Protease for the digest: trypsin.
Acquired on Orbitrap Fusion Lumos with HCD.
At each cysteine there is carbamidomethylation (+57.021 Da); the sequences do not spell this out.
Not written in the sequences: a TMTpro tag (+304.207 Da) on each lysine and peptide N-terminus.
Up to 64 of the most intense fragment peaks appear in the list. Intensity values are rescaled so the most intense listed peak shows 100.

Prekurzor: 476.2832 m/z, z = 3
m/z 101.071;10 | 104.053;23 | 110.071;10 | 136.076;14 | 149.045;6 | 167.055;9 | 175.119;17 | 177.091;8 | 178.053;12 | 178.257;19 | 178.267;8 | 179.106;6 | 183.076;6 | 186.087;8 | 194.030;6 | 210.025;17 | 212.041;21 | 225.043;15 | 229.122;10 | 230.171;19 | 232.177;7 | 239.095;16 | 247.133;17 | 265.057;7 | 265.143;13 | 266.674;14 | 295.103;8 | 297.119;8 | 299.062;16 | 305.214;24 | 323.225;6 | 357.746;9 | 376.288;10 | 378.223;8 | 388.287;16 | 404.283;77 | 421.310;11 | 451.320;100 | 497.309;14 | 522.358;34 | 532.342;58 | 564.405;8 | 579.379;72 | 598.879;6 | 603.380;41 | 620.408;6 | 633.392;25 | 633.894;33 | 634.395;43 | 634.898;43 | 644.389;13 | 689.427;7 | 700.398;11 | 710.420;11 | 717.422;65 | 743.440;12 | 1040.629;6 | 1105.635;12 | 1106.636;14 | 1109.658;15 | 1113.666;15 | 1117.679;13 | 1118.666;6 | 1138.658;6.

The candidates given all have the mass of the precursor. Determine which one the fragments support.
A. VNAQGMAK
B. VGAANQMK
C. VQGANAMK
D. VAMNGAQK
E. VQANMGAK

Candidate E. Matched b and y ions by option: 5 for A, 6 for B, 3 for C, 3 for D and 8 for E.

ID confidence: very strong, 99%
Fragment ions: 451.320 y1 | 522.358 y2 | 579.379 y3 | 710.420 y4 | 404.283 b1 | 532.342 b2 | 603.380 b3 | 717.422 b4 | 700.398 b4-NH3 | 376.288 a1 | 689.427 a4 | 186.087 internal AN | 101.071 imm Q | 104.053 imm M | 305.214 cleaved tag